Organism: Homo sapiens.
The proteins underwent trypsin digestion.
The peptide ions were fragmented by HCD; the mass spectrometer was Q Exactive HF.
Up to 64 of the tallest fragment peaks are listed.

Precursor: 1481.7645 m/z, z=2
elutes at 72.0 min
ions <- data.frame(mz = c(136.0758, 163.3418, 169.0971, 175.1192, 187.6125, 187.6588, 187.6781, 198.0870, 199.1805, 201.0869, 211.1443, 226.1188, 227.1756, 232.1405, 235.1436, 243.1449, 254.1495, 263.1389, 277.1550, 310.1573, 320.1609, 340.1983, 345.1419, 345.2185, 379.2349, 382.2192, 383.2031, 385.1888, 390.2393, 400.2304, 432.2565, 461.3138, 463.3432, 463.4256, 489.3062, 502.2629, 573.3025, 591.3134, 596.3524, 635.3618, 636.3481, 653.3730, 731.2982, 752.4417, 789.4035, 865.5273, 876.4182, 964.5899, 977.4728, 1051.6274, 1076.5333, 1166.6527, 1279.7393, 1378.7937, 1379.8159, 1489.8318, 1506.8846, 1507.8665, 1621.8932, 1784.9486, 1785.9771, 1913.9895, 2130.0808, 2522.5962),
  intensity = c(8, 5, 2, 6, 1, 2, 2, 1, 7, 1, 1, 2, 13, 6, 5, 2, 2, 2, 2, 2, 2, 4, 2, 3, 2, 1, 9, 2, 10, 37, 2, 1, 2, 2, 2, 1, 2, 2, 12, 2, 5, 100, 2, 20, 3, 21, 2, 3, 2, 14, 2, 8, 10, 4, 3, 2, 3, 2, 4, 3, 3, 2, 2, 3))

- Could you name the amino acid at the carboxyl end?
  Arginine, R.

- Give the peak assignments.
  136.0758 immonium Y; 169.0971 int(PA); 175.1192 y1; 199.1805 a2; 201.0869 int(AE); 226.1188 int(PAG); 227.1756 b2; 232.1405 y2; 235.1436 int(YV-CO); 254.1495 int(VGP); 263.1389 int(YV); 277.1550 int(IY); 320.1609 int(YVG); 345.1419 int(GSAE); 382.2192 y4-H2O; 383.2031 y4-NH3; 390.2393 b3; 400.2304 y4; 461.3138 a4; 489.3062 b4; 596.3524 y6; 636.3481 y7-NH3; 653.3730 y7; 752.4417 y8; 865.5273 y9; 964.5899 y10; 1051.6274 y11; 1166.6527 y12; 1279.7393 y13; 1489.8318 y15-NH3; 1621.8932 y16; 1784.9486 y17; 1913.9895 y18; 2130.0808 y20

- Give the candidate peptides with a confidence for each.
  #1 IIYVGSAESEEYDQVLDSVLVGPVPAGR - 0.99

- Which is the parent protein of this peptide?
  Histone chaperone ASF1A (ASF1A, Q9Y294), residues 42 to 69.

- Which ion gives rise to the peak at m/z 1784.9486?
  The peak at m/z 1784.9486 belongs to y17, i.e. the last 17 residues (YDQVLDSVLVGPVPAGR), charge 1+.

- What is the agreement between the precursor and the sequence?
  Calculated m/z: 1481.7558; error: +5.8 ppm.